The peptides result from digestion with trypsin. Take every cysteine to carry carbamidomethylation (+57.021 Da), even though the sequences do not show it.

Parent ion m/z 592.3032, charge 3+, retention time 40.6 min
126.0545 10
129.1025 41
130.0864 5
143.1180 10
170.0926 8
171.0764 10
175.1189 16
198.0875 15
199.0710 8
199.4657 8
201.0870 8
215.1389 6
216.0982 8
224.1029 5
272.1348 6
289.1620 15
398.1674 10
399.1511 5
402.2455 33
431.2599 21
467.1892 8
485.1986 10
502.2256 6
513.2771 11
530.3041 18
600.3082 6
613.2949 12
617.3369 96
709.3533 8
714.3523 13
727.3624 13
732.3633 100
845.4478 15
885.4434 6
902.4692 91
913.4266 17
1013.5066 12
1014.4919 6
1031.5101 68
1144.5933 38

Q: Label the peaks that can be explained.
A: {"175.1189": "y1", "198.0875": "b2-H2O", "199.0710": "b2-NH3", "201.0870": "int AE", "216.0982": "b2", "272.1348": "y2-NH3", "289.1620": "y2", "398.1674": "b4-H2O", "399.1511": "b4-NH3", "402.2455": "y3", "485.1986": "b5-H2O", "513.2771": "y4-NH3", "530.3041": "y4", "600.3082": "y5-NH3", "613.2949": "b6-H2O", "617.3369": "y5", "714.3523": "y6-H2O", "727.3624": "b7-NH3", "732.3633": "y6", "845.4478": "y7", "885.4434": "y8-NH3", "902.4692": "y8", "913.4266": "b9-NH3", "1013.5066": "y9-H2O", "1014.4919": "y9-NH3", "1031.5101": "y9", "1144.5933": "y10"}

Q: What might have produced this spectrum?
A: QSAESKLEGLDSQLNR
Assignment confidence: firm

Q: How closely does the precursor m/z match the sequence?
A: The error is +1.2 ppm relative to the theoretical m/z of 592.3025.

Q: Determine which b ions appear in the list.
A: b2.

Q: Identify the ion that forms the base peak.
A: For m/z 732.3633, the assignment is y6: the last 6 residues (DSQLNR), charge 1+.